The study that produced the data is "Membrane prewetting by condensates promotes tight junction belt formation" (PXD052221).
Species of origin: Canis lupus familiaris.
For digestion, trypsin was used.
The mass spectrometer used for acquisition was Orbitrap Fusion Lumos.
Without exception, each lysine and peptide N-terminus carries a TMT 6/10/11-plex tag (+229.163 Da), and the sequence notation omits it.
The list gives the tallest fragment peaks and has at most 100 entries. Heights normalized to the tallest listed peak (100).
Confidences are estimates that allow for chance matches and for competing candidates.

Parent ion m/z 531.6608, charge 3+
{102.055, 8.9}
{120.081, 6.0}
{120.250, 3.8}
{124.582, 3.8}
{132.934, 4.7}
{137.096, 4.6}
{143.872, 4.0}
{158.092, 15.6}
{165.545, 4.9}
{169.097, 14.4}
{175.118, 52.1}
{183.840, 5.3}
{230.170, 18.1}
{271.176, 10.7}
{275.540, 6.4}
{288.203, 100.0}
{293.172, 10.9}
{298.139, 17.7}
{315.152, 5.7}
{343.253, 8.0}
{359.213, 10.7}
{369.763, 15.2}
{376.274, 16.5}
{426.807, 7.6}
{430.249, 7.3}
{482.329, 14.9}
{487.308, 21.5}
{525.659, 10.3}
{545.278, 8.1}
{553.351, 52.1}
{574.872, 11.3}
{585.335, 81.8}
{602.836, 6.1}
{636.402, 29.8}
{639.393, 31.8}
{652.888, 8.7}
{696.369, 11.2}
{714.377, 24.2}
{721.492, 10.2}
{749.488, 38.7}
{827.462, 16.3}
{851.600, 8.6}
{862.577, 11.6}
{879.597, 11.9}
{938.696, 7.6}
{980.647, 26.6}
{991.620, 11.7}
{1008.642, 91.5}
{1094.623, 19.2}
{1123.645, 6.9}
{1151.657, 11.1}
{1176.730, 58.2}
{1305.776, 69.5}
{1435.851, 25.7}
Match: LRPGLLEPAELR
Confidence: 0.99
PTMs: only the fixed ones
Error: -0.4 ppm
Share of listed intensity explained: 77%
Bond coverage: 9 of 11
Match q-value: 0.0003
Protein: [F-actin]-monooxygenase MICAL1 (MICAL1, A0A8C0SD66)
Residues: 582-593
Species: Canis lupus
Residues the ladder does not order: P3-L5
Peak assignments: y1 at 175.12, y2 at 288.20, y5 at 585.34, y5(2+) at 293.17, y6 at 714.38, y7 at 827.46, y10 at 1094.62, b1 at 343.25, b6 at 879.60, b7 at 1008.64, b8(2+) at 553.35, b9 at 1176.73, b10 at 1305.78, y1-17 at 158.09, y2-17 at 271.18, y6-18 at 696.37, b2-17 at 482.33, b4-17 at 636.40, b5-17 at 749.49, b6-17 at 862.58, b7-17 at 991.62, a6 at 851.60, a7 at 980.65, prec-18(3+) at 525.66, int. PA at 169.10, int. EPA at 298.14, imm. E at 102.06, cleaved tag at 230.17